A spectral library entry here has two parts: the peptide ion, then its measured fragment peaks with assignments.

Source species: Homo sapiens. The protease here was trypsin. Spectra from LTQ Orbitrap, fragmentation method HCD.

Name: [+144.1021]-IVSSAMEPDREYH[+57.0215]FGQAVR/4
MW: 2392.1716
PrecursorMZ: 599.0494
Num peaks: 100
101.0872 14
103.0539 20
110.0714 45 imm(H)
112.0866 7 imm(R-NH3)
119.0488 9
120.0809 43 imm(F)
121.0645 8
122.0708 18
127.0861 6
129.1021 7
130.0651 25
132.0808 26
136.0752 21 imm(Y)
141.1018 12
142.0648 10
143.1176 7
145.1086 42 tag ion
158.0920 11 y1-NH3
159.0917 9
163.1188 21
167.0927 92
173.5199 14
175.1191 25 y1
197.1280 9
204.1346 7
228.1830 8
235.1188 7
244.1774 7
246.1930 6
258.1931 8 b1
269.1240 7
291.2155 100
301.1989 7
322.1518 7
345.2254 8 y3
348.2363 20
358.1514 7
360.2008 8
362.2539 17
388.2305 15
388.2674 18
390.2820 13
402.2471 22
404.2984 15
409.2570 11
414.1935 10
414.2824 7
426.2818 10 b3-H2O
428.1904 10
428.4606 6
428.5053 9
428.5425 9
428.5750 9
435.2371 6
436.2280 10 y7 2+
436.7300 11 y7 2+ isotope
440.2632 11
440.8904 7
445.2896 29
461.3225 13
466.7671 22
473.2835 10 y4
475.3371 6
477.2868 7
498.2296 7 internal EPDR
499.2631 7
511.2509 6 y12 3+
511.5860 13
513.2775 7 y5-NH3
513.3159 9 b4-H2O
520.7899 8
530.3045 70 y5
561.2731 7
564.2808 12
573.2770 11 y9-H2O 2+
584.3519 21 b5-H2O
595.3002 7
602.3619 8 b5
613.3494 7
620.3176 7
621.0121 6
641.4103 7
645.3701 8
660.8343 11
666.3448 6
677.3743 68 y6
680.3381 11 b11 2+
680.8391 18 b11 2+ isotope
684.3289 8
687.3823 7
707.6710 7
713.3367 10
731.3938 8
747.8681 11
750.3706 7
761.8676 9 b12 2+
762.3712 20
766.3746 15 y12 2+
766.8769 20 y12 2+ isotope
776.9256 8
Conf.: 90%